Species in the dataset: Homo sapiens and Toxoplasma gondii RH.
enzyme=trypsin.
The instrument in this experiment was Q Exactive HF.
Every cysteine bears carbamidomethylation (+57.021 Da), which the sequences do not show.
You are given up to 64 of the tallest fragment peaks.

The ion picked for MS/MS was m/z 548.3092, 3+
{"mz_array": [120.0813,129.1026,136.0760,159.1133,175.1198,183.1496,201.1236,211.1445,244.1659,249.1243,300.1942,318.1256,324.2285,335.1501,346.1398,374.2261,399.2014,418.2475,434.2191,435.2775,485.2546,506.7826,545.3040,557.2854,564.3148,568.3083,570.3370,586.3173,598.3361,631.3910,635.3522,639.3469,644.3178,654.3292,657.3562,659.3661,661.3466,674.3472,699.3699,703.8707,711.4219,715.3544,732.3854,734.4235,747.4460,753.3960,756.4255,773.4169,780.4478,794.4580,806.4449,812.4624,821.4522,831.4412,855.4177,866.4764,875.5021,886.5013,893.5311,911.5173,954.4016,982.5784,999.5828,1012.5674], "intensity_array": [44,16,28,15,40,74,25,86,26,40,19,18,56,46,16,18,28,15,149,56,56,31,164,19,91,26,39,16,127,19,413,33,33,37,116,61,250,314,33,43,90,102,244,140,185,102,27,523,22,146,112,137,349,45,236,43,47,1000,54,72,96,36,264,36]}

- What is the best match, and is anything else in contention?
  1. YALHLITVANLVCR (confidence 99%)

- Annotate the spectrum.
  y5 661.3466
y6 732.3854
y3 434.2191
b7-H2O 794.4580
b7 812.4624
b5 598.3361
y6-NH3 715.3544
b6 711.4219
b4 485.2546
b8-H2O 893.5311
y2 335.1501
y7 831.4412
y1 175.1198
a5 570.3370
b9 982.5784
y5-NH3 644.3178
imm. Y 136.0760
y2-NH3 318.1256

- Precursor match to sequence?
  The expected m/z is 548.3081, making the error +2.0 ppm.